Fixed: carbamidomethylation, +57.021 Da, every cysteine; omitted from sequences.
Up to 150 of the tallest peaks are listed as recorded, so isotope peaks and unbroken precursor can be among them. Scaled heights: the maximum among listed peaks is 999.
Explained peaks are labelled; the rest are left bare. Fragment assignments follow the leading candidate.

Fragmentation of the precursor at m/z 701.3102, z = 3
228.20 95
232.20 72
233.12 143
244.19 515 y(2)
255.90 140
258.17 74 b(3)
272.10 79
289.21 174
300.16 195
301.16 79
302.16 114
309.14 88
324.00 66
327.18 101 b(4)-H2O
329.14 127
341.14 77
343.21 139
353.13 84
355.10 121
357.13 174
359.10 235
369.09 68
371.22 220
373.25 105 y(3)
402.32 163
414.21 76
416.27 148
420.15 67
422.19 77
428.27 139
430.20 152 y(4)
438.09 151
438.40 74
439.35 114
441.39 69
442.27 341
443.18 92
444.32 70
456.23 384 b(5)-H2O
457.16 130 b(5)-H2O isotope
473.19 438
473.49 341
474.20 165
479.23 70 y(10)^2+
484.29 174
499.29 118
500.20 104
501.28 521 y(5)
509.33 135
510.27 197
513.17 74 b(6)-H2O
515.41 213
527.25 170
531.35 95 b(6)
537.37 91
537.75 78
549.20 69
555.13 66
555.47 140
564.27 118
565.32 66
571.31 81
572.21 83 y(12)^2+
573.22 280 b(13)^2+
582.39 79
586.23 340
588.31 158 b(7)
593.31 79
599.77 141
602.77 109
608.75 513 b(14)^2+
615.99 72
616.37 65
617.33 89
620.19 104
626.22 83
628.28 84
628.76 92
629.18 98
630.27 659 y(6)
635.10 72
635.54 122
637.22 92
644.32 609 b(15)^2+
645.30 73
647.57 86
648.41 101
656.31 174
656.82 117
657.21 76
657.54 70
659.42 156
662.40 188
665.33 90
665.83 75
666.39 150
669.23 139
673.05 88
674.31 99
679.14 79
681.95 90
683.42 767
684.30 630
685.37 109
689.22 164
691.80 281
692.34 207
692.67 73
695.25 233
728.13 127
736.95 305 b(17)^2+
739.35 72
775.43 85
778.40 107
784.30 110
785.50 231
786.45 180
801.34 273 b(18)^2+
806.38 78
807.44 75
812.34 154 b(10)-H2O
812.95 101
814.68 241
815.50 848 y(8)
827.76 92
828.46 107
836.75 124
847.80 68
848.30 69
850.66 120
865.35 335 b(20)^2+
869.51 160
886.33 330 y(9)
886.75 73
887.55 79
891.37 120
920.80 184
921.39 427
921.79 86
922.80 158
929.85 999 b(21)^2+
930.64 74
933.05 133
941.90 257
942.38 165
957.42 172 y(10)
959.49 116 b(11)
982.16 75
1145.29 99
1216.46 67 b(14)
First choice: GAESEGGGGKEDAAANAEAGEPK
Probability correct: 0.99
Modified residues: none
Formula: C83H132N26O38
Mass error: -5.1 ppm
Intensity explained: 32%
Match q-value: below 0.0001
Protein: Translation initiation factor eIF2B subunit delta (AB1Y20_007105, A0AB34J0D1)
Location: 68-90
Protein's organism: Prymnesium parvum
Observed mass: 2100.909 Da
Order not fixed by the main ion series: G1-E3, S4-G6, G8-E11, D12-A13, N16-A17, P22-K23

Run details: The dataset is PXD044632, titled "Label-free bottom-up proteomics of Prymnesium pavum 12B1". This sample is of Prymnesium parvum origin. Sample conditions: strain: 12B1; material: lyophilized cell pellet; extract: tryptic peptides (urea/SDS lysate). Digest: trypsin. Which instrument and fragmentation? Orbitrap Fusion and CID. Fragment masses are of low resolution, good to about 0.5 m/z.